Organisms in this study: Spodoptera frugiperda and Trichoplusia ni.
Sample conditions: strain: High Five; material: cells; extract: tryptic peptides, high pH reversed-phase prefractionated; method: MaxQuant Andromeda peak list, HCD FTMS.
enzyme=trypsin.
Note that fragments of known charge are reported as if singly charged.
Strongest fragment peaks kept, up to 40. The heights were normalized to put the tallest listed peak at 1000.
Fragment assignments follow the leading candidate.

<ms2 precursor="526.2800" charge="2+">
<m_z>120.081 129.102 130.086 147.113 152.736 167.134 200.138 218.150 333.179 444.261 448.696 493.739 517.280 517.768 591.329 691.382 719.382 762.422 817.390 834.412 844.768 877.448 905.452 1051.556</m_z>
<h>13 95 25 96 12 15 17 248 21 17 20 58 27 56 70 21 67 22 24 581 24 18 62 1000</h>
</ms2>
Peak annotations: 120.081 -> imm(F), 129.102 -> y_1-18, 130.086 -> y_1-17, 147.113 -> y_1, 200.138 -> y_2-18, 218.150 -> y_2, 333.179 -> y_3, 444.261 -> b_4, 517.280 -> prec-18^2, 517.768 -> prec-17^2, 591.329 -> b_5, 719.382 -> b_6, 817.390 -> b_7-17, 834.412 -> b_7, 877.448 -> y_8-18, 905.452 -> b_8, 1051.556 -> prec
Sequence: RLSSFQDAK (prob. 99%)
Elemental formula: C45H74N14O15 | Precursor mass error: -0.3 ppm | Matched intensity: 93% | Cleavages seen: 5 of 8 | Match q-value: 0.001 | Organism: Trichoplusia ni | Observed mass: 1050.545 Da | Order not fixed by the main ion series: R1-S4